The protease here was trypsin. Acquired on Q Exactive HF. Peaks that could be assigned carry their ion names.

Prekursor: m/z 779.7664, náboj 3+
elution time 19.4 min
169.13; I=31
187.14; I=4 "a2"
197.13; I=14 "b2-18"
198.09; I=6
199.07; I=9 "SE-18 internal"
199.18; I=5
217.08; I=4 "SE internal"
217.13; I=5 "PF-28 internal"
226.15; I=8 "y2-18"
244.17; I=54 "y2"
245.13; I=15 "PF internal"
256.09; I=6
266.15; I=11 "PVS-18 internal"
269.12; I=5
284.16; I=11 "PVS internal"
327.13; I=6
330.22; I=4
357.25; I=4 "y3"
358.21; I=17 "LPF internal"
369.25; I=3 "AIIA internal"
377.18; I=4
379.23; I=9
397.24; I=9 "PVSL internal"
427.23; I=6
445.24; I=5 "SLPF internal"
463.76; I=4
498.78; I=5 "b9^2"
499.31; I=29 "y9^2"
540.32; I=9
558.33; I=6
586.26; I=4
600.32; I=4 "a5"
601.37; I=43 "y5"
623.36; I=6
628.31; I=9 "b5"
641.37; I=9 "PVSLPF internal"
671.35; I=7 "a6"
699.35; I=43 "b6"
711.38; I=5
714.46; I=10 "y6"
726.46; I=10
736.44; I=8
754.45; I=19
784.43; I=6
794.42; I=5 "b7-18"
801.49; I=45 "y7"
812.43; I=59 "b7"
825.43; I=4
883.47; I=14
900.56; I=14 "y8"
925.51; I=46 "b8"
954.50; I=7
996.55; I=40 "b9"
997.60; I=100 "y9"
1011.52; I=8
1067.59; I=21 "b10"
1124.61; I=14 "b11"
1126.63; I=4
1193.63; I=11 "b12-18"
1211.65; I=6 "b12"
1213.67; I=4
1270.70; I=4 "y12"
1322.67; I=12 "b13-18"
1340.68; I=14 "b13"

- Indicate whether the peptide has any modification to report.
  No, nothing to report.

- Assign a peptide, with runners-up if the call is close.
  {"ITFEHAIIAAGSEPVSLPFIPK": "99%"}

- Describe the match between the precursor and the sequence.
  Theoretical m/z 779.7666; mass error -0.3 ppm.

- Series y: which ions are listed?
  y2, y3, y5, y6, y7, y8, y9 and y12.

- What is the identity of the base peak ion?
  The ion y9 accounts for m/z 997.60: the last 9 residues (PVSLPFIPK), charge 1+.

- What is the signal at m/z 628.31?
  m/z 628.31 is b5: the first 5 residues (ITFEH), charge 1+.